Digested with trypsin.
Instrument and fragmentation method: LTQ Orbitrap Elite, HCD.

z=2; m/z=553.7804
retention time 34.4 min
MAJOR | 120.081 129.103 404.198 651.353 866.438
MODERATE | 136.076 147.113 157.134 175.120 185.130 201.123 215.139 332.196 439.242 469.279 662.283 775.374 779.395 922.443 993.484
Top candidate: IAFLEEPC(+57.02)K
Certainty: 99%
Calculated monoisotopic mass: 1105.5478 Da
Precursor error: -1.4 ppm
Intensity explained: 60%
Bonds covered: 6 of 8
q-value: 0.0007
Fragment annotation: 120.081 immonium F; 129.103 y1-H2O+; 147.113 y1+; 157.134 a2+; 185.130 b2+; 332.196 b3+; 404.198 y3+; 662.283 y5+; 775.374 y6+; 922.443 y7+; 993.484 y8+